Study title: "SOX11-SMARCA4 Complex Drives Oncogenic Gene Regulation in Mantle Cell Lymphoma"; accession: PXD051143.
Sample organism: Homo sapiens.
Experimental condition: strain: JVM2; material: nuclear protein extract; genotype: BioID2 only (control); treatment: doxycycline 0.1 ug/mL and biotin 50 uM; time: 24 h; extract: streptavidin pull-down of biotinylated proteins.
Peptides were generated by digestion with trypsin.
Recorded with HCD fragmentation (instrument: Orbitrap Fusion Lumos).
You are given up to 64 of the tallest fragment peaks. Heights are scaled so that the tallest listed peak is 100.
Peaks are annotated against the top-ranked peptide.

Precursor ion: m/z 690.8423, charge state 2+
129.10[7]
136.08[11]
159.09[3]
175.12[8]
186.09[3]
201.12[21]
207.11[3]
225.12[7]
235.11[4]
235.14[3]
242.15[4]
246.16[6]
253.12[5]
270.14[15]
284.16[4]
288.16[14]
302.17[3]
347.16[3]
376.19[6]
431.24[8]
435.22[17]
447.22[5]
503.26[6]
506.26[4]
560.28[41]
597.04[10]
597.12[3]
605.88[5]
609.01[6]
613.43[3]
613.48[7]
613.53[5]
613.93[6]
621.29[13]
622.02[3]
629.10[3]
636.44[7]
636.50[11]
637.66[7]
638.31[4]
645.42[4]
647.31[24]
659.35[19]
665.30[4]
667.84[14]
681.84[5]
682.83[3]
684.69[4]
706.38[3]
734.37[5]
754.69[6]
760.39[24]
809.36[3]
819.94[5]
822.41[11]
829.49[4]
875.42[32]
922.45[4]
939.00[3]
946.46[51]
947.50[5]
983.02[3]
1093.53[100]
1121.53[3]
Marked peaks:
175.12: y1 +R
431.24: y4 +AAN
560.28: y5 +E
647.31: y6 +S
760.39: y7 +L
875.42: y8 +D
946.46: y9 +A
1093.53: y10 +F
288.16: b2 +SK[Lactyl]
435.22: b3 +F
506.26: b4 +A
621.29: b5 +D
734.37: b6 +L
270.14: b2-H2O
706.38: a6
681.84: precursor-H2O^2
186.09: int AN
201.12: int LS
447.22: int FADL
Plausible peptides: {"SK[Lactyl]FADLSEAANR": "75%"}
Observed mass: 1379.670 Da